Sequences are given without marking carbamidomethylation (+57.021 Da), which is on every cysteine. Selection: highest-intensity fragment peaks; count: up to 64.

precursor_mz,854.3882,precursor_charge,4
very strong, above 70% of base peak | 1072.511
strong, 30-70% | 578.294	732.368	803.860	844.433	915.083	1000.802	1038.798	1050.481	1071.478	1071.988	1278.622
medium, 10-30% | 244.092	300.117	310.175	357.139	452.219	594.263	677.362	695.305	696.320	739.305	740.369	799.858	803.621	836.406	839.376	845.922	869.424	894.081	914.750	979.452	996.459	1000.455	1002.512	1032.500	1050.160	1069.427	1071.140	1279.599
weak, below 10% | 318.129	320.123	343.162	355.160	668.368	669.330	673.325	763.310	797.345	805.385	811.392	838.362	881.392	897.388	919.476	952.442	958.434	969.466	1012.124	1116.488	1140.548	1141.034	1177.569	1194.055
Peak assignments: 1072.511 -> y19^2+; 844.433 -> y15^2+; 915.083 -> y24^3+; 803.860 -> y29^4+; 1071.478 -> y29^3+; 996.459 -> y9; 695.305 -> y6; 594.263 -> y5; 357.139 -> internal-PDGS; 1141.034 -> y20^2+; 897.388 -> y8
Leading candidate: TTPDGSIGEM(ox)EHPEN(deam)DLRPLPDVAMTGTCTR
How sure: 75%
Runners-up: another sequence or form [25%]
Precursor neutral mass: 3413.524 Da

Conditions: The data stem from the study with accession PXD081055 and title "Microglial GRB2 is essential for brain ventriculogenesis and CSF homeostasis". Biological source: Mus musculus. Recorded for this sample: material: whole brain; genotype: wild type (Grb2 fl/fl control). The proteins were cleaved with trypsin. Acquisition: HCD on Q Exactive Plus.